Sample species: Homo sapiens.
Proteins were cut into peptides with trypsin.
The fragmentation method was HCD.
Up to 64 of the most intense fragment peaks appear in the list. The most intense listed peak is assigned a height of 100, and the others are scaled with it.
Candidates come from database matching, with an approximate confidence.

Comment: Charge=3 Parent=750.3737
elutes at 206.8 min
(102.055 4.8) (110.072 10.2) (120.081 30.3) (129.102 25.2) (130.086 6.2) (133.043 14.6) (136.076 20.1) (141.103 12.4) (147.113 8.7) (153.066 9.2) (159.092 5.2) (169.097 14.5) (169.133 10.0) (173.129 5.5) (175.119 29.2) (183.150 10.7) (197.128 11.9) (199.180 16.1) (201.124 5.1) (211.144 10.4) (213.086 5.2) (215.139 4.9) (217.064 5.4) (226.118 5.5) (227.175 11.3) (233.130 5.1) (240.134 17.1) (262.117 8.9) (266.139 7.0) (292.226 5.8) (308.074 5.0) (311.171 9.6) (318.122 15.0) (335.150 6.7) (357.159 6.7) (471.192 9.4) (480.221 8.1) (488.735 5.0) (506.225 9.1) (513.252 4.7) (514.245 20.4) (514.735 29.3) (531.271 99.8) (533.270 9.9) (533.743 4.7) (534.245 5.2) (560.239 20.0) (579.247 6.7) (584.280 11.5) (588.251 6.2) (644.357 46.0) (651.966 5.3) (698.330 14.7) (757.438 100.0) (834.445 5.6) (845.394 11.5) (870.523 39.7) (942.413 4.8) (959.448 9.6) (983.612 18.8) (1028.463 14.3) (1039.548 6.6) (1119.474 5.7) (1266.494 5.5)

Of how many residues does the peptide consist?
It contains 19 residues.

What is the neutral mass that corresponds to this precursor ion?
The calculation (m/z − 1.00728) × 3 returns 2248.099 Da.

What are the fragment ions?
* 175.119 = y1 +R
* 335.150 = y2 +C[+57.0215]
* 531.271 = y4 +PV
* 266.139 = y4++
* 644.357 = y5 +L
* 757.438 = y6 +L
* 870.523 = y7 +I
* 983.612 = y8 +L
* 169.097 = b2 +AP
* 240.134 = b3 +A
* 311.171 = b4 +A
* 584.280 = b6 +C[+57.0215]L
* 698.330 = b7 +N
* 845.394 = b8 +F
* 959.448 = b9 +N
* 1119.474 = b10 +C[+57.0215]
* 1266.494 = b11 +M[+15.9949]
* 318.122 = y2-NH3
* 514.245 = y4-NH3
* 942.413 = b9-NH3
* 141.103 = a2
* 169.133 = int. PV-CO
* 183.150 = int. LP-CO
* 197.128 = int. PV
* 199.180 = int. LI-CO
* 211.144 = int. LP
* 227.175 = int. LI
* 262.117 = int. NF
* 308.074 = int. C[+57.0215]M[+15.9949]
* 357.159 = int. PVC[+57.0215]
* 513.252 = int. PAAC[+57.0215]L
* 534.245 = int. C[+57.0215]M[+15.9949]LI
* 120.081 = immonium F
* 133.043 = immonium C(cam)

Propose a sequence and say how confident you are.
APAAC[+57.0215]LNFNC[+57.0215]M[+15.9949]LILLPVC[+57.0215]R (confidence 99%)

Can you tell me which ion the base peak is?
m/z 757.438 = y6; the last 6 residues (LLPVCR), charge 1+.

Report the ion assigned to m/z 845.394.
m/z 845.394 is due to b8, that is, the first 8 residues (APAACLNF), charge 1+.

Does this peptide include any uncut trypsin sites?
No, none.